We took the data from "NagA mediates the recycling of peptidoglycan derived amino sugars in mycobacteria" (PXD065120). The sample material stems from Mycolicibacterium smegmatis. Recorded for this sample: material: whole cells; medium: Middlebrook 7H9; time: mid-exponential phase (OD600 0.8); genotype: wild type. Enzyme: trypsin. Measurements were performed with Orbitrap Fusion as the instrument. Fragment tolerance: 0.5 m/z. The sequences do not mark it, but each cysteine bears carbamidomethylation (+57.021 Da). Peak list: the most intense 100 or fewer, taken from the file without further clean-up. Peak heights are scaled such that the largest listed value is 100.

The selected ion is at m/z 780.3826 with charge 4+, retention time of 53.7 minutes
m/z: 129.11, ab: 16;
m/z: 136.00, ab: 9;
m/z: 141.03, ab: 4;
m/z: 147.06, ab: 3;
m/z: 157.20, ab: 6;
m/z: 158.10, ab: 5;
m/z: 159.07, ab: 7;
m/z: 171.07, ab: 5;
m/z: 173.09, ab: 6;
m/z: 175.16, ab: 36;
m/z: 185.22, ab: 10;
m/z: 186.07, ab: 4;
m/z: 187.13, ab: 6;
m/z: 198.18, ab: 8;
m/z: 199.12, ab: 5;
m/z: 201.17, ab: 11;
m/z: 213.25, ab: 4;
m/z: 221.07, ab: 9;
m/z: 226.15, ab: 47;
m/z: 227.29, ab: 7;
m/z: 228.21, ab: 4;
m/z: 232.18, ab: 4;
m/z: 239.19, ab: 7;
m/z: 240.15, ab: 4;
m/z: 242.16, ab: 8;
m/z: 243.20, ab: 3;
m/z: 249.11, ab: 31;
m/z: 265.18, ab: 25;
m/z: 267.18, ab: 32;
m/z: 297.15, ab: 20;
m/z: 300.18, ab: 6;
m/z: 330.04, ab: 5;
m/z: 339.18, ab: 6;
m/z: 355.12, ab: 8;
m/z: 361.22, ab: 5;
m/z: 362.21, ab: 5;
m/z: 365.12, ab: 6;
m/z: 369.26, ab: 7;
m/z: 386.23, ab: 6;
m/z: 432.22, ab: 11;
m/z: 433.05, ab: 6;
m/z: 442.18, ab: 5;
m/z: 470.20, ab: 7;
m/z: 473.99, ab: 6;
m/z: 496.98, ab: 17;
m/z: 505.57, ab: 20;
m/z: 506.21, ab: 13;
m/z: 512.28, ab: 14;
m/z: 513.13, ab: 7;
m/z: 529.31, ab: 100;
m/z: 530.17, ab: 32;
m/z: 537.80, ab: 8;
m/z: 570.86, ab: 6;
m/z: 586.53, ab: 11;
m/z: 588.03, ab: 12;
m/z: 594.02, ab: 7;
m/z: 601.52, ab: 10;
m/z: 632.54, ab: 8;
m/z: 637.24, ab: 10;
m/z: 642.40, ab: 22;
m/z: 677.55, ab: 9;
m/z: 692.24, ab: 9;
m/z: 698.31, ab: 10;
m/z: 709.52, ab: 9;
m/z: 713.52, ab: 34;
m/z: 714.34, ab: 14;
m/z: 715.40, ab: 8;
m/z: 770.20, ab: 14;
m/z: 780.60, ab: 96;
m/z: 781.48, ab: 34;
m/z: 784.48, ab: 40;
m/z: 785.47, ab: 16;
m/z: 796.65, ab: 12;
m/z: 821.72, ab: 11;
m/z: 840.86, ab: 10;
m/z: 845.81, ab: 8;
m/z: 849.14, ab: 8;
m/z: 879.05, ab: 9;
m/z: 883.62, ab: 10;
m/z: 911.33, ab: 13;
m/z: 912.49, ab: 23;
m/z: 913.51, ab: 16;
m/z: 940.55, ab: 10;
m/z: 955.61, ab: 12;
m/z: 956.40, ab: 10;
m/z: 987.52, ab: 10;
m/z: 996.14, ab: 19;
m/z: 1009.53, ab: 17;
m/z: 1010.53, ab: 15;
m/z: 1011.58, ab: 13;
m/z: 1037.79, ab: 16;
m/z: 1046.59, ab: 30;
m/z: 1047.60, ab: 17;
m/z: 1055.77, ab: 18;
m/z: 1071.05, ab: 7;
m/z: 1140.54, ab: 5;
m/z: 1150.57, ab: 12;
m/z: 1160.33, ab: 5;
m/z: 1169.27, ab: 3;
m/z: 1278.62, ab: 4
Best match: EHPGVLHLYIHTM(ox)EM(ox)STTPQAALPAADR
Est. probability: 0.99
Alternative assignments: none in contention
Modifications: oxidation on M13 and oxidation on M15 | Calculated monoisotopic mass: 3117.5012 Da | Matched intensity: 43% | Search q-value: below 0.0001 | Neutral mass: 3117.501 Da | Order not shown by the fragments: E1-H2, P3-L8, I10-T18, A26-D27
Fragment assignments: imm Y at 136.00, y1-H2O at 157.20, y1 at 175.16, a2 at 239.19, b2-H2O at 249.11, y5++ at 265.18, b2 at 267.18, y3 at 361.22, y4 at 432.22, y5-NH3 at 512.28, y5 at 529.31, y5 M+1 at 530.17, y6 at 642.40, y7 at 713.52, y7 M+1 at 714.34, y8 at 784.48, y8 M+1 at 785.47, b8 at 883.62, y9 at 912.49, y9 M+1 at 913.51, b17-H2O++ at 996.14, y10 at 1009.53, b9 at 1046.59, b9 M+1 at 1047.60, b18++ at 1055.77, b11-H2O at 1278.62